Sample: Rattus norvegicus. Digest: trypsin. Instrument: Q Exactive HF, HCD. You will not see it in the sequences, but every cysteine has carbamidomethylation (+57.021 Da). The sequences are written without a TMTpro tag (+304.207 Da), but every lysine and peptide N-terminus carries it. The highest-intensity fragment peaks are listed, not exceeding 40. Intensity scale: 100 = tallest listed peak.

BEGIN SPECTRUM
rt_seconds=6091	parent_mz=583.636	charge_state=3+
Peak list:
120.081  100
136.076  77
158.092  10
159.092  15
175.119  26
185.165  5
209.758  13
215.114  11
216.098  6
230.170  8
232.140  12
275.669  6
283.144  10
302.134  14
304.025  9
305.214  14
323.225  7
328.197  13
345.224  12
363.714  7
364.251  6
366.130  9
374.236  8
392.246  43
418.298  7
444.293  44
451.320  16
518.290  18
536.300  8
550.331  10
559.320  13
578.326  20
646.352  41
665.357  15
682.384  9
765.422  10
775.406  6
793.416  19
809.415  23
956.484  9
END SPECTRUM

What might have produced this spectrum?
SWSQFYSDVLGR, 99%

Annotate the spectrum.
120.081: Imm-F, 136.076: Imm-Y, 158.092: y1-NH3+, 159.092: Imm-W, 175.119: y1+, 215.114: y2-NH3+, 216.098: internal SQ, 232.140: y2+, 302.134: internal SDV, 305.214: cleaved tag, 328.197: y3-NH3+, 345.224: y3+, 364.251: a1+, 366.130: internal YSD, 392.246: b1+, 444.293: y4+, 550.331: a2+, 559.320: y5+, 578.326: b2+, 646.352: y6+, 665.357: b3+, 765.422: a4+, 775.406: b4-H2O+, 793.416: b4+, 809.415: y7+, 956.484: y8+

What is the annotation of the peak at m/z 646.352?
Identity of m/z 646.352: y6+ - the last 6 residues (SDVLGR), charge 1+.

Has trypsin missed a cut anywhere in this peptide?
None were missed.